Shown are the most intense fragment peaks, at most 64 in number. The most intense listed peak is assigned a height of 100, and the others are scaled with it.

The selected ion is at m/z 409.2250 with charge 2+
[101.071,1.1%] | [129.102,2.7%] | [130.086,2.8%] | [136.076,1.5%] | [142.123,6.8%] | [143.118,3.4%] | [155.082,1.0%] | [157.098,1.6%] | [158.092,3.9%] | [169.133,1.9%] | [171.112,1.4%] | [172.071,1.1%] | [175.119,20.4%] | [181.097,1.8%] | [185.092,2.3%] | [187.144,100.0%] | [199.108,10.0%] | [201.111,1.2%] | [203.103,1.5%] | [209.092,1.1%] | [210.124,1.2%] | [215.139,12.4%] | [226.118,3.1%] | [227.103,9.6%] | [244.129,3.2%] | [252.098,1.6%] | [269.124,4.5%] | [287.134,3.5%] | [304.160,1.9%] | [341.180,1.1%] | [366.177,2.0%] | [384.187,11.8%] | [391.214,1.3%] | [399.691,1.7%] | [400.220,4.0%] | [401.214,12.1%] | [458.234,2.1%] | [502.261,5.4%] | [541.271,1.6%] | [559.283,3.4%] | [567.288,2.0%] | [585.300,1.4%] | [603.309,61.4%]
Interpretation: TITTPER (almost certain)
Elemental formula: C34H60N10O13
Error: +1.6 ppm
Cleavages seen: 5 of 6
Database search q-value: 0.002
Protein: Na(+)/H(+) exchange regulatory cofactor NHE-RF1 (MGAL_10B090183, A0A8B6EU84)
Organism: Mytilus galloprovincialis
Observed mass: 816.435 Da
Residues the ladder does not order: T1-I2
Identified fragments: 175.12 is y1 +R, 304.16 is y2 +E, 401.21 is y3 +P, 502.26 is y4 +T, 603.31 is y5 +T, 215.14 is b2 +TI, 158.09 is y1-NH3, 287.13 is y2-NH3, 384.19 is y3-NH3, 585.30 is y5-H2O, 187.14 is a2, 400.22 is p-H2O++, 171.11 is internal-TP-CO, 181.10 is internal-TP-H2O, 185.09 is internal-TT-H2O, 199.11 is internal-TP, 203.10 is internal-TT, 209.09 is internal-PE-H2O, 227.10 is internal-PE

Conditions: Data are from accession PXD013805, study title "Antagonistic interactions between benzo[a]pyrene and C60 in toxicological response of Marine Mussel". Species sampled: Mytilus galloprovincialis. Recorded for this sample: material: digestive gland. Cleavage enzyme: trypsin. The instrument used was LTQ Orbitrap Velos.